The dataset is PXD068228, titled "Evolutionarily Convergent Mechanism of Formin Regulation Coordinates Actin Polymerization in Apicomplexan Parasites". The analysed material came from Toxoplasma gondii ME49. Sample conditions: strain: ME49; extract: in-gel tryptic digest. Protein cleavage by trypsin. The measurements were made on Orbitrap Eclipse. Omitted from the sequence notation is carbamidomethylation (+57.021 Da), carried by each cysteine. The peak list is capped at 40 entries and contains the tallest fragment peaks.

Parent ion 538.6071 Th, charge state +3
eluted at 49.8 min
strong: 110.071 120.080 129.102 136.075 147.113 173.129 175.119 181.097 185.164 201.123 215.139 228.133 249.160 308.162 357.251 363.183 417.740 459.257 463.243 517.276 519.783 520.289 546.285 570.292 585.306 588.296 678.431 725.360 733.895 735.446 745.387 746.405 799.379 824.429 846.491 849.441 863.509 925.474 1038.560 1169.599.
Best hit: M[Oxidation]PSIMLTVHEPNTK
Certainty: 0.99
PTMs: oxidation on M1
Share of listed intensity explained: 61%
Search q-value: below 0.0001
Species: Toxoplasma gondii
Stretches of unproven order: P2-I4, P11-T13
Assigned peaks: immonium H 110.071; y(1)-H2O 129.102; y(1) 147.113; int SI-CO 173.129; b(2)-CH4SO 181.097; int SI 201.123; int LT 215.139; y(6) 2+ 363.183; y(4) 459.257; y(8) 2+ 463.243; precursor-CH4SO 3+ 517.276; y(9) 2+ 519.783; y(9) 2+ M+1 520.289; y(5)-H2O 570.292; y(10) 2+ 585.306; y(5) 588.296; y(6) 725.360; y(13) 2+ 733.895; y(7) 824.429; y(8) 925.474; y(9) 1038.560; y(10) 1169.599